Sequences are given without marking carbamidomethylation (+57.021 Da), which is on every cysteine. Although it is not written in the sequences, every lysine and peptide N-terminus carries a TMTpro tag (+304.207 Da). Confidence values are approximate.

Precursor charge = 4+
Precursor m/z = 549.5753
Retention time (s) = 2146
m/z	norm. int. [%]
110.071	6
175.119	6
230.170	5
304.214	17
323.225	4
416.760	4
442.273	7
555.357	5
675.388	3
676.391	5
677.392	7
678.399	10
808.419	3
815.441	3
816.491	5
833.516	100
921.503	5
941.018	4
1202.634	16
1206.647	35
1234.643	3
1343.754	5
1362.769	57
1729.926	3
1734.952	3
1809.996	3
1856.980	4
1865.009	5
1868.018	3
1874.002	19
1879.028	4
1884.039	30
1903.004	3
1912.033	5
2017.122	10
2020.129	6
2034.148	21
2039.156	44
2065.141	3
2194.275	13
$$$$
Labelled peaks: 110.071 = imm(H) | 175.119 = y1 | 304.214 = y2²⁺ | 442.273 = b1 | 555.357 = b2 | 808.419 = int MEKD | 815.441 = b4 | 816.491 = y4-NH3 | 833.516 = y4 | 1362.769 = b6
ID: HLMEKDPEKR
Confidence: 99%
Modifications: only the fixed ones | Elemental formula: C78[13C]21H166N20[15N]6O26S | Precursor mass error: +0.3 ppm | Bond coverage: 6 of 9 | Order not shown by the fragments: M3-E4, K5-D6, P7-E8

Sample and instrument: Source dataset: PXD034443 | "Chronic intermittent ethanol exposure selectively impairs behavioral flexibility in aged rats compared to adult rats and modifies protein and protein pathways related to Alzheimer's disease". The sample analysed here came from Rattus norvegicus. Conditions of this sample: material: hippocampus; time: young adult (8 weeks old at start); tmt mix: ethanol gavage and water gavage rats; fraction: 9. Peptides were produced with trypsin as the protease. Mass spectrometer: Q Exactive HF.